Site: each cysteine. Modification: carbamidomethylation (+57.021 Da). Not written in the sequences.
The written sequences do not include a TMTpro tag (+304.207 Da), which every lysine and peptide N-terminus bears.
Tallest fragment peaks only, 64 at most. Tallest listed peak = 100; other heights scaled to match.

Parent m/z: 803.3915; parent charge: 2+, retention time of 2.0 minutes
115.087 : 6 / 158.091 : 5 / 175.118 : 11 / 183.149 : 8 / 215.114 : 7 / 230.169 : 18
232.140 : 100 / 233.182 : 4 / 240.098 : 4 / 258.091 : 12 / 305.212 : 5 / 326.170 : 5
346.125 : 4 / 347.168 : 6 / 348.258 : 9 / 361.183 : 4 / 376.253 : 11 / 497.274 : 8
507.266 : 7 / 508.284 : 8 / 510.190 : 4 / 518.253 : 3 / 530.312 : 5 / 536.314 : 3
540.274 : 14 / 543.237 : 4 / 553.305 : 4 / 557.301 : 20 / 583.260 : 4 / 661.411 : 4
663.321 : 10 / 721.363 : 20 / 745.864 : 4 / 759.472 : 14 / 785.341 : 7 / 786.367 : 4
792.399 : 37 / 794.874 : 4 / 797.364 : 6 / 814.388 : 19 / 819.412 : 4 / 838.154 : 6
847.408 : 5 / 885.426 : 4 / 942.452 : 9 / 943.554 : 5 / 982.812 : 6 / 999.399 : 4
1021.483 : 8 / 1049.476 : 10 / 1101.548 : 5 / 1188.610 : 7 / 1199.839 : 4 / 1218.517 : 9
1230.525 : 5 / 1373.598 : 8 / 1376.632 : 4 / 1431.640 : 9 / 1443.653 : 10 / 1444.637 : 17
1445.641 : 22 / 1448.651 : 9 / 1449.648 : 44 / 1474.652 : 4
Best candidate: ACQGAPCPIDGR (99%)
Mods: only the fixed ones; Chemical formula: C59[13C]7H109N19[15N]2O21S2; Calculated monoisotopic mass: 1604.7724 Da; Mass error: -2.5 ppm; Cleavages seen: 8 of 11; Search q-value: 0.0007; Precursor neutral mass: 1604.768 Da; Residues whose order the peaks leave open: C2-Q3, P6-C7, P8-I9
Fragment ions:
158.091  y1-17
175.118  y1
215.114  y2-17
232.140  y2
258.091  internal PC
305.212  tag ion
326.170  internal PID
347.168  y3
348.258  a1
376.253  b1
508.284  a2
540.274  y5-17
557.301  y5
721.363  b4
792.399  b5
794.874  p-17^2+
797.364  y7-17
814.388  y7
885.426  y8
942.452  y9
1021.483  a7
1049.476  b7
1230.525  y11
1431.640  b11

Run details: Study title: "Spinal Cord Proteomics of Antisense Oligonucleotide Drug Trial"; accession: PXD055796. Derived from Homo sapiens. Experimental condition: run type: fraction series; material: spinal cord tissue; extract: high-pH reversed-phase peptide fraction; fraction: 54. Peptides were produced with trypsin as the protease. These are HCD spectra acquired on Orbitrap Astral.